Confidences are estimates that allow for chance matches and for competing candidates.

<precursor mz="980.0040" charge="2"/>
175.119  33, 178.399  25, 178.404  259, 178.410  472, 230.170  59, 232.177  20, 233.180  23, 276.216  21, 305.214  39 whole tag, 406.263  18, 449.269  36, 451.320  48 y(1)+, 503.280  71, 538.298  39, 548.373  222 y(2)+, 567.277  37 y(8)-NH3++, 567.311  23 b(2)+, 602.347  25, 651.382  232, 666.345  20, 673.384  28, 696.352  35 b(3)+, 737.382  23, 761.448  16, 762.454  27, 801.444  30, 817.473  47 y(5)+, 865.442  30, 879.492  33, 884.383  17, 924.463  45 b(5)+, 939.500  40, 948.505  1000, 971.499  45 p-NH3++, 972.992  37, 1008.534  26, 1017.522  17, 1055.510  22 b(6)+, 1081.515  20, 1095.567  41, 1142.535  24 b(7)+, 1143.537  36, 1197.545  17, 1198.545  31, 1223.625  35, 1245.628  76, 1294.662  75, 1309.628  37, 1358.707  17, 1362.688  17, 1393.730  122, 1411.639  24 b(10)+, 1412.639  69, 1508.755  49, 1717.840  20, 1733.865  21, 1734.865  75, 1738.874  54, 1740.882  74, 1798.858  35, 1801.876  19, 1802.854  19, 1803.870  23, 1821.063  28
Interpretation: [+304.2071]-FDELDMSPGDPK[+304.2071], 99%
Modified residues: a TMTpro tag on the N-terminus and a TMTpro tag on K12
Calculated monoisotopic mass: 1957.9952 Da
Error: -0.9 ppm
Matched intensity: 14%
Bond coverage: 7 of 11
Precursor neutral mass: 1957.993 Da

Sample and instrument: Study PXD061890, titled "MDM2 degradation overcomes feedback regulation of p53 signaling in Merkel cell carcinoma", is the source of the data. Organism of origin: Homo sapiens. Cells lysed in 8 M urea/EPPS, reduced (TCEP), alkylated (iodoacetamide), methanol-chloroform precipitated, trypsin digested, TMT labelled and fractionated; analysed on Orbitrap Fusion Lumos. Enzyme: trypsin. Which instrument and fragmentation? Orbitrap Fusion Lumos and HCD.